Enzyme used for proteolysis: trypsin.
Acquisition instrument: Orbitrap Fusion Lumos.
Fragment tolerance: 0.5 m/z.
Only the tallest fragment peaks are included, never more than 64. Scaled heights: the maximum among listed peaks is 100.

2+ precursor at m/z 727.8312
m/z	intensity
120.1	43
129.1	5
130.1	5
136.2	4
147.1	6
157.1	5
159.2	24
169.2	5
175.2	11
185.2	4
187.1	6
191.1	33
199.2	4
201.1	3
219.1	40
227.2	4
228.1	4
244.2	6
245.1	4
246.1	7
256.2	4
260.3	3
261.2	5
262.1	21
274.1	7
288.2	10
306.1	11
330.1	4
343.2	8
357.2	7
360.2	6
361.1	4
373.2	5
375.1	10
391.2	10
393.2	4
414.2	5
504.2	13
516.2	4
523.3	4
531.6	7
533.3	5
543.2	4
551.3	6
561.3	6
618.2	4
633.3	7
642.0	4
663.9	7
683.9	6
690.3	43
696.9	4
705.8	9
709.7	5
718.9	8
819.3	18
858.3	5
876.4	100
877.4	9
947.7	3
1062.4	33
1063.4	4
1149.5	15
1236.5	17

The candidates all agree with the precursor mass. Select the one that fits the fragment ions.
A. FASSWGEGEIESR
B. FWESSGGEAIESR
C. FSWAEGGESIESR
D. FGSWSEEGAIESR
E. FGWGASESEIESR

A - FASSWGEGEIESR. How many b and y ions match? 15 for A, 5 for B, 5 for C, 4 for D and 6 for E.

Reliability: 0.99
Peak annotations: y1 = 175.2 | y2 = 262.1 | y3 = 391.2 | y4 = 504.2 | y5 = 633.3 | y6 = 690.3 | y7 = 819.3 | y8 = 876.4 | y9 = 1062.4 | y10 = 1149.5 | y11 = 1236.5 | b2 = 219.1 | b3 = 306.1 | b4 = 393.2 | y1-H2O = 157.1 | y2-H2O = 244.2 | y3-H2O = 373.2 | y8-H2O = 858.3 | b2-H2O = 201.1 | b3-H2O = 288.2 | b4-H2O = 375.1 | b5-H2O = 561.3 | b6-H2O = 618.2 | a2 = 191.1 | a5 = 551.3 | parent-H2O(2+) = 718.9 | immonium W = 159.2 | y8 13C = 877.4 | y9 13C = 1063.4